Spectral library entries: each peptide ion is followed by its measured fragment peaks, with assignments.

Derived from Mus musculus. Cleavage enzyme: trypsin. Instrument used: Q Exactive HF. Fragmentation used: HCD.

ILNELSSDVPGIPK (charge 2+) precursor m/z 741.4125
[120.080, 79], [129.102, 86] (y1-H2O)
[130.086, 32] (y1-NH3), [133.086, 33]
[136.075, 68], [141.102, 10]
[147.112, 54] (y1), [155.081, 10]
[158.092, 23], [159.091, 13]
[167.055, 7], [169.097, 23]
[171.113, 10], [172.133, 7]
[173.127, 22], [175.118, 52]
[177.112, 7], [185.056, 7]
[187.144, 30], [197.128, 11]
[199.180, 63] (a2), [200.139, 8]
[201.123, 30], [211.144, 11]
[213.085, 7], [215.138, 26]
[216.097, 27], [226.082, 13]
[226.154, 26] (y2-H2O), [227.174, 21] (b2)
[228.134, 12], [240.134, 9]
[244.092, 47], [244.165, 100] (y2)
[268.165, 9] (int. PGI), [290.097, 7] (int. SSD)
[297.143, 8], [299.061, 12]
[304.987, 30], [341.219, 12] (b3)
[356.182, 11], [357.177, 36] (int. LNE)
[384.176, 80], [456.292, 26]
[470.260, 13] (b4), [480.220, 7]
[497.262, 8], [511.323, 57] (y5)
[628.327, 8] (y12++), [675.733, 7]
[686.435, 8], [812.446, 8] (y8)
[855.535, 39], [856.541, 40]
[861.457, 8], [899.484, 27] (y9)
[983.593, 11], [984.592, 34]
[1012.559, 13] (y10), [1016.545, 7]
[1097.686, 10], [1141.584, 7]
[1154.561, 7], [1255.644, 10] (y12)
Confidence in the match: confident, 99%